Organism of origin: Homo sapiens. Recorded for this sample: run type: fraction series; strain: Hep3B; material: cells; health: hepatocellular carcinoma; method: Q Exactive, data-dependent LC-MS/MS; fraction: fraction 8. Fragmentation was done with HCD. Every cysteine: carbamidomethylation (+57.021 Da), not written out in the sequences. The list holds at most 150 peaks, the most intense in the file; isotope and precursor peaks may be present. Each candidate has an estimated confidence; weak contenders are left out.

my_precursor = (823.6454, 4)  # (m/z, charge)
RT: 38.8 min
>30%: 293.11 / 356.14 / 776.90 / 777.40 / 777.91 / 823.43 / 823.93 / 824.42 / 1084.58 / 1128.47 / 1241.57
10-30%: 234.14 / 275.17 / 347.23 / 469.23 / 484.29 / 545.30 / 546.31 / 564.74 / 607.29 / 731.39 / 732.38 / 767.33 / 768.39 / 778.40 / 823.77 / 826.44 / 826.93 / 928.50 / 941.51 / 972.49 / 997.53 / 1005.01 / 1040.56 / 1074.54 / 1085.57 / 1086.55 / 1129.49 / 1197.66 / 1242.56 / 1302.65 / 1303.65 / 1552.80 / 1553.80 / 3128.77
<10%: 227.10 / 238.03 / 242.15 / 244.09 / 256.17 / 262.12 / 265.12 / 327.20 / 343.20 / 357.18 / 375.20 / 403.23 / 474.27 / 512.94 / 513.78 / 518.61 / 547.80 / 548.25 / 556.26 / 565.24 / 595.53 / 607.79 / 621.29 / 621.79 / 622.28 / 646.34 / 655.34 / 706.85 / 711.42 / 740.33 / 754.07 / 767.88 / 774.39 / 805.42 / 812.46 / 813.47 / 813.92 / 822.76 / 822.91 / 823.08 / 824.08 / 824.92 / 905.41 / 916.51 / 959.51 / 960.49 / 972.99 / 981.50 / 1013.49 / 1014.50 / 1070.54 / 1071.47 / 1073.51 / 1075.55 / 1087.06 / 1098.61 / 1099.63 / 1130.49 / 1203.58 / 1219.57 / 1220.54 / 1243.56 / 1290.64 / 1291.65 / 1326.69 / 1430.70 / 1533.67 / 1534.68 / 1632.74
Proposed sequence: [Carbamyl]-MGEDM[Oxidation]HTIGFGIYEVPEELSGQTNIHLSK
Match confidence: 0.70
Not ruled out: [Carbamyl]-M[Oxidation]GEDMHTIGFGIYEVPEELSGQTNIHLSK - 0.20
The site of the modification is ambiguous.
From protein: Calpain-2 catalytic subunit (CAPN2, P17655)
Location: 422-450
Protein's organism: Homo sapiens
Precursor neutral mass: 3290.552 Da
Annotation under the best match: 234.14 -> y2, 262.12 -> GFG internal, 347.23 -> y3, 356.14 -> PEE internal, 375.20 -> IGFG internal, 469.23 -> PEEL internal, 484.29 -> y4, 556.26 -> PEELS internal, 655.34 -> y12-NH3++, 711.42 -> y6, 768.39 -> y14-NH3++, 776.90 -> y14++, 777.40 -> y14++ isotope, 777.91 -> y14++ 2nd isotope, 778.40 -> y14++ 3rd isotope, 812.46 -> y7, 813.47 -> y7 isotope, 826.44 -> y15++, 972.49 -> y17++, 972.99 -> y17++ isotope, 997.53 -> y9, 1084.58 -> y10, 1197.66 -> y11, 1326.69 -> y12, 1552.80 -> y14, 1553.80 -> y14 isotope
Probable co-eluting peptide: TLQDLDNIWAAQAGK (2+, m/z 822.43): 275.17 -> y3, 343.20 -> b3, 403.23 -> y4, 474.27 -> y5, 545.30 -> y6, 731.39 -> y7